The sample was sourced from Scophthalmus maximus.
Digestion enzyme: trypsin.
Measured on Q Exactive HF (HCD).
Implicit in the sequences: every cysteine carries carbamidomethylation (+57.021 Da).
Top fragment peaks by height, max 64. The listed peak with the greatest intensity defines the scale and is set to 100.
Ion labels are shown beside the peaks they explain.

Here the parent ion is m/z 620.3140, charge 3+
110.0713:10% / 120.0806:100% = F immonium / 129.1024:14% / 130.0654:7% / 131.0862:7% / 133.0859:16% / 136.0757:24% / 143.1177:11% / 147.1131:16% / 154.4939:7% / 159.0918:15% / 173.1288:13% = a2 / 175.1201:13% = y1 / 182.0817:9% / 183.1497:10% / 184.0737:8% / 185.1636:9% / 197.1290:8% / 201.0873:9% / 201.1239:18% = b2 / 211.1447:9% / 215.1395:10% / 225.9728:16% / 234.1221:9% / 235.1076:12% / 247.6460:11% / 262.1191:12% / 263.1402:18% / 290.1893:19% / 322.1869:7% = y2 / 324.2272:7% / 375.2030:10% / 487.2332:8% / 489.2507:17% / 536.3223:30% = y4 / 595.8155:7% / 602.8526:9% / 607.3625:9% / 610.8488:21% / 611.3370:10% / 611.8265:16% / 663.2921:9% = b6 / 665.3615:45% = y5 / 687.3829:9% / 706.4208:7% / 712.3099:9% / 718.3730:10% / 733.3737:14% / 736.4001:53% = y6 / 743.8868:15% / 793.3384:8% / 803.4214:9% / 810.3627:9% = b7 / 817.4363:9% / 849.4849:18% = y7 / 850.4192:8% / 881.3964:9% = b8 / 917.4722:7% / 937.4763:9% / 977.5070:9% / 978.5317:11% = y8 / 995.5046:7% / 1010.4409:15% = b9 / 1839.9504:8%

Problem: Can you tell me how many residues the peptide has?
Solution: Number of residues: 16.

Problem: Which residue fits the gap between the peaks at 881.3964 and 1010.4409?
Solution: Here the gap is 129.0445, a match for glutamate (E) with its residue mass of 129.0426.

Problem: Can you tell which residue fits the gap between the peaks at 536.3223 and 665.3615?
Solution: Measured gap 129.0392 versus residue mass 129.0426: a match to glutamate (E).

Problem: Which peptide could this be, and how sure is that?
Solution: VTGFEEFAELAETIFR
Confidence: confident, 99%